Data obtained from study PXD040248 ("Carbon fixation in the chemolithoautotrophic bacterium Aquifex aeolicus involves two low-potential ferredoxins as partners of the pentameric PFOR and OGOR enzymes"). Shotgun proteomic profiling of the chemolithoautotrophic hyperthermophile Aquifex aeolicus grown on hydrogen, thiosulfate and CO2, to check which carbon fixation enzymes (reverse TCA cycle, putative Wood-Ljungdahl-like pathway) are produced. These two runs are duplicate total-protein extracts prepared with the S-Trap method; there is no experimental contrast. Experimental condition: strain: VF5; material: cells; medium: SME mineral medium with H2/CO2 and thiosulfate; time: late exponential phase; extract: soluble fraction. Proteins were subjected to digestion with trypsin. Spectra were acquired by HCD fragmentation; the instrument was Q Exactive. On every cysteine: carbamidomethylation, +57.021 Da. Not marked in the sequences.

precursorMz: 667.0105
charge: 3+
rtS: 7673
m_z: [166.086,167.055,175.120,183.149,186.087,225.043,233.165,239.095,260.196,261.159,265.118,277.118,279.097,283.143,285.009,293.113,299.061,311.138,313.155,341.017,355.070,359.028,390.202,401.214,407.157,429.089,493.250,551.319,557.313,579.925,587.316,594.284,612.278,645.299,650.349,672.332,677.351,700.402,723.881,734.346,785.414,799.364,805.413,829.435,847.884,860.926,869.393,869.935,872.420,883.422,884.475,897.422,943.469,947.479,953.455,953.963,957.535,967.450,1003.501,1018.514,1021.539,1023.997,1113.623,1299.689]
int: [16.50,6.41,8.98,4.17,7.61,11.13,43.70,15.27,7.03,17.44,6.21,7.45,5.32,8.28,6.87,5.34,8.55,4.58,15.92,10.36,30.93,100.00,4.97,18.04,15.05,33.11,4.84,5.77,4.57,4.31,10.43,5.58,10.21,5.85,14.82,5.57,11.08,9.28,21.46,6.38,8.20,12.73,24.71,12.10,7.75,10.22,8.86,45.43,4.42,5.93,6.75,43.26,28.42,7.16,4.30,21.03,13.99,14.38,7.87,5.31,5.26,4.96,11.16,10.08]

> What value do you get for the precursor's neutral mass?
1998.010 Da, calculated as (m/z − 1.00728) × 3.

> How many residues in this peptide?
A total of 17 residues.

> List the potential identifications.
{"IFEYFGEGVKELSVPER": "firm, 99%"}

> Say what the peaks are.
y1+ 175.120, y3+ 401.214, y5+ 587.316, y6+ 700.402, y7+ 829.435, y8+ 957.535, y10+ 1113.623, y10++ 557.313, y12+ 1299.689, y12++ 650.349, y13++ 723.881, y14++ 805.413, y15++ 869.935, y16++ 943.469, b2+ 261.159, b3+ 390.202, y15-H2O++ 860.926, a2+ 233.165

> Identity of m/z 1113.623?
The peak at m/z 1113.623 is y10+: the last 10 residues (GVKELSVPER), charge 1+.